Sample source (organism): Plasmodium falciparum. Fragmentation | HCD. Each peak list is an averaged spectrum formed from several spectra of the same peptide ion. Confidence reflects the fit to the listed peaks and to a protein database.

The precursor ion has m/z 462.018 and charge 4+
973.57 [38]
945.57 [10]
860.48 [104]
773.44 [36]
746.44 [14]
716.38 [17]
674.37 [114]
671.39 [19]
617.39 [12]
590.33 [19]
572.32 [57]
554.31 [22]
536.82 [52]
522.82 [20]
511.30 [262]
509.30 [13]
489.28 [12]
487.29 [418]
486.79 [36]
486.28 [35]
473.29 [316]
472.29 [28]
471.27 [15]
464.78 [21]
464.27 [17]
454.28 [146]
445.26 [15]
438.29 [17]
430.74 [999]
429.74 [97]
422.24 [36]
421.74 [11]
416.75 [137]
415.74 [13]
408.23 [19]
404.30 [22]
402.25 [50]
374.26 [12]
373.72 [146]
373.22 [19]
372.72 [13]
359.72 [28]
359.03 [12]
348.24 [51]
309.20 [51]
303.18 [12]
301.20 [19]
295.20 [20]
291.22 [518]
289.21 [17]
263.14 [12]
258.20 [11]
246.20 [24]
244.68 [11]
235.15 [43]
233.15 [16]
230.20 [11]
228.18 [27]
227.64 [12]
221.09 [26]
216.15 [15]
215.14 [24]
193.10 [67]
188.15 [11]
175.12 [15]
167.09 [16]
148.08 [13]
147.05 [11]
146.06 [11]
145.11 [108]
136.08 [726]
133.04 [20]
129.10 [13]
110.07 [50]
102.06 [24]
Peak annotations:
291.22 y1 +K[iTRAQ4plex]
454.28 y2 +Y
227.64 y2²⁺
511.30 y3 +G
674.37 y4 +Y
773.44 y5 +V
408.23 y11⁴⁺
216.15 b1 +[iTRAQ4plex]-A
244.68 b2²⁺ +K[iTRAQ4plex]
617.39 b3 +E
309.20 b3²⁺
746.44 b4 +E
373.72 b4²⁺
860.48 b5 +N
430.74 b5²⁺
973.57 b6 +L
487.29 b6²⁺
536.82 b7²⁺ +V
421.74 b5-H2O²⁺
188.15 a1
945.57 a6
193.10 internal-YG-CO
221.09 internal-YG
235.15 internal-VY-CO
263.14 internal-VY
374.26 internal-K[iTRAQ4plex]E-CO
402.25 internal-K[iTRAQ4plex]E
102.06 imm. E
136.08 imm. Y
145.11 whole tag
Sequence: [iTRAQ4plex]-AK[iTRAQ4plex]EENLVVYGYK[iTRAQ4plex] (prob. 0.99)
Mods: an iTRAQ 4-plex tag on the N-terminus, an iTRAQ 4-plex tag on K2 and an iTRAQ 4-plex tag on K12
Chemical formula: C77[13C]9H137N18[15N]3O23
Monoisotopic mass: 1844.0409 Da
Intensity explained: 74%
Bond coverage: 11 of 11